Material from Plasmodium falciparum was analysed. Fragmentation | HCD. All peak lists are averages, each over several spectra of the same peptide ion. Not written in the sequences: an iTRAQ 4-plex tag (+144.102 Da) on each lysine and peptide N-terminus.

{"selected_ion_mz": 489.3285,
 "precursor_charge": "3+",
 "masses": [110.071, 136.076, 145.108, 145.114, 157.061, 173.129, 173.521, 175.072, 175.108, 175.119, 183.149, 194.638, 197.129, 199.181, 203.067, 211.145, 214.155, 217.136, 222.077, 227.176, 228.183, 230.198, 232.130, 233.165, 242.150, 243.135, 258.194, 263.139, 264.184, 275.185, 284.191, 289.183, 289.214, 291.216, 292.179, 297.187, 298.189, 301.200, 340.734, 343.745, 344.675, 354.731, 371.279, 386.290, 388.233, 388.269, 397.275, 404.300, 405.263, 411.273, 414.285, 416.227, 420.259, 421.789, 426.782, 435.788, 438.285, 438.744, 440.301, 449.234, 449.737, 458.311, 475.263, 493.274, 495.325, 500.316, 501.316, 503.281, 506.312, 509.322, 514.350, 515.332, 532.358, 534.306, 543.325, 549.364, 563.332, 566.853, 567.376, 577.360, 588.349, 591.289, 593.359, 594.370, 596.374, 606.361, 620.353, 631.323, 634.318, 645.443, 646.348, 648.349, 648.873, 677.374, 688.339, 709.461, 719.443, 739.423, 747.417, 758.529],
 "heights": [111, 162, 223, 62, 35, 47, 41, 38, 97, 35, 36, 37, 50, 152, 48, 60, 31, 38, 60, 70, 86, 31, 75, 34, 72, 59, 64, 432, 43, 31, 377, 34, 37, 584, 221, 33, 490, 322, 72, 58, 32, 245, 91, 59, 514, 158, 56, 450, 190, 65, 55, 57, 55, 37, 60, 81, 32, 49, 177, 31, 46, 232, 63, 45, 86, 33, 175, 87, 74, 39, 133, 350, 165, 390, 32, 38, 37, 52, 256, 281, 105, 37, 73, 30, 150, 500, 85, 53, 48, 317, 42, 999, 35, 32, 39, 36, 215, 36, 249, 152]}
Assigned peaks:
291.216 → y1
404.300 → y2
532.358 → y3
645.443 → y4
758.529 → y5
258.194 → b1
371.279 → b2
458.311 → b3
298.189 → b4²⁺
354.731 → b5²⁺
411.273 → b6²⁺
386.290 → y2-H2O
514.350 → y3-H2O
515.332 → y3-NH3
440.301 → b3-H2O
577.360 → b4-H2O
289.183 → b4-H2O²⁺
230.198 → a1
110.071 → imm H
145.108 → cleaved tag
Call: ILSHIIIQLK (99%)
Elemental formula: C64[13C]6H124N16[15N]2O15
Matched intensity: 33%
Order not fixed by the main ion series: none